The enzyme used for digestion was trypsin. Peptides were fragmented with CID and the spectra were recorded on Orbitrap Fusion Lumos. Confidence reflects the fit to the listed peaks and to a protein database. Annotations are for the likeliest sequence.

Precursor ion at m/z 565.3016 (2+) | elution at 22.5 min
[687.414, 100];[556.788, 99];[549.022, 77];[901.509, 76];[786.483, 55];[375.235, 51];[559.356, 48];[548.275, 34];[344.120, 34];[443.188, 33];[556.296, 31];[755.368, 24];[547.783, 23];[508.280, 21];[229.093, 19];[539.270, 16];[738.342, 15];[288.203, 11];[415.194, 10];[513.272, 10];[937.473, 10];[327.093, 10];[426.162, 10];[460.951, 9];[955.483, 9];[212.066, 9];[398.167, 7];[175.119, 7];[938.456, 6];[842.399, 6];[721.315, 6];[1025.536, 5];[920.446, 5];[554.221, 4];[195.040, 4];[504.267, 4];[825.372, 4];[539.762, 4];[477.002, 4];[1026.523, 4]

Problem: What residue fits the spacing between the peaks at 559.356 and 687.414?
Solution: Spacing 128.058 -> glutamine (Q), residue mass 128.059.

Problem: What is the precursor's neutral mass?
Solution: A neutral mass of 1128.589 Da follows from (m/z − 1.00728) × 2.

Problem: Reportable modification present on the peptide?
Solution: Yes, the peptide bears propionylation on K6.

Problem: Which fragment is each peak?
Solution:
m/z 687.41: y5
m/z 556.79: p-17^2
m/z 901.51: y7
m/z 786.48: y6
m/z 375.24: y3
m/z 559.36: y4
m/z 344.12: b3
m/z 443.19: b4
m/z 556.30: p-18^2
m/z 755.37: b6
m/z 508.28: y8^2
m/z 229.09: b2
m/z 738.34: b6-17
m/z 288.20: y2
m/z 415.19: a4
m/z 937.47: b8-18
m/z 327.09: b3-17
m/z 426.16: b4-17
m/z 955.48: b8
m/z 212.07: b2-17
m/z 175.12: y1
m/z 938.46: b8-17
m/z 842.40: b7
m/z 554.22: b5-17
m/z 825.37: b7-17

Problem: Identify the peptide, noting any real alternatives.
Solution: NNDVQK(+56.03)SIR
Est. probability: 90%
Other possibilities: none

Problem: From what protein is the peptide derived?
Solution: UPF0147 protein NVIE_006610 (NVIE_006610, A0A060HMR4, Nitrososphaera viennensis), residues 33 to 41.